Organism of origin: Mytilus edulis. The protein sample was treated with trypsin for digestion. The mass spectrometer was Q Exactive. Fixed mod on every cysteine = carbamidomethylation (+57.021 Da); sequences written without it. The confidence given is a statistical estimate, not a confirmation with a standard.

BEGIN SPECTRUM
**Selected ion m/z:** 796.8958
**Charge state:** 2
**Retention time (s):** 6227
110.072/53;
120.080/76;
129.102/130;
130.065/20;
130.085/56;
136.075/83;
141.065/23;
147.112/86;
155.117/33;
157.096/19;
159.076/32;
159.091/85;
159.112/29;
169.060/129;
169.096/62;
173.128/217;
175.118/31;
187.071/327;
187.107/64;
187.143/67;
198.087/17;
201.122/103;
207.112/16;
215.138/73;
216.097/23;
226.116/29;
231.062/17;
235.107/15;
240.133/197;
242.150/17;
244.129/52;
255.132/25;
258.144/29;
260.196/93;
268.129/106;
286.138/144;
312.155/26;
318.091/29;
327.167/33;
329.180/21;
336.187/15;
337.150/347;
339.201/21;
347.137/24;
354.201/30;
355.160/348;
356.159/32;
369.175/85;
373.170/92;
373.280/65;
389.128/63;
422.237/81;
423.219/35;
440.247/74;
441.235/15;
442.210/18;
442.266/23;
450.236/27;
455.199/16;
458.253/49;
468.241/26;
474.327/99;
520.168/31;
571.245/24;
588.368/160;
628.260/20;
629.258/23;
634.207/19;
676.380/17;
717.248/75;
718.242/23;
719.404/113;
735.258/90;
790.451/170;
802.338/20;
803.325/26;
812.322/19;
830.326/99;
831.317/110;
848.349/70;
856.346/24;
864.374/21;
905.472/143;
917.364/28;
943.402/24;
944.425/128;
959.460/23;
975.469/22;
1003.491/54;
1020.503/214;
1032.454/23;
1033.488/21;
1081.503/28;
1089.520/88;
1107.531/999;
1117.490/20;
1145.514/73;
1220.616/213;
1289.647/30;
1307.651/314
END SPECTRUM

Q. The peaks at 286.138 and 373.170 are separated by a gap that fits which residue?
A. Difference 87.032, in line with serine (S) (residue mass 87.032).

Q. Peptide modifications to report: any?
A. No reportable modification.

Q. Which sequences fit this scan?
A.
1) EGVSISDDAMNTLIK, secure

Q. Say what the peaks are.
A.
147.112  y1
260.196  y2
373.280  y3
474.327  y4
588.368  y5
719.404  y6
790.451  y7
905.472  y8
1020.503  y9
1107.531  y10
1220.616  y11
1307.651  y12
187.071  b2
286.138  b3
373.170  b4
129.102  y1-18
130.085  y1-17
1089.520  y10-18
1289.647  y12-18
169.060  b2-18
268.129  b3-18
355.160  b4-18
468.241  b5-18
159.076  a2
258.144  a3
157.096  internal-GV
159.112  internal-VS-28
169.096  internal-VS-18
173.128  internal-SI-28
187.107  internal-VS
187.143  internal-TL-28
198.087  internal-NT-18
201.122  internal-SI
215.138  internal-TL
216.097  internal-NT
226.116  internal-GVS-18
231.062  internal-DD
244.129  internal-GVS
318.091  internal-SDD
329.180  internal-NTL
347.137  internal-MNT
389.128  internal-SDDA
442.266  internal-NTLI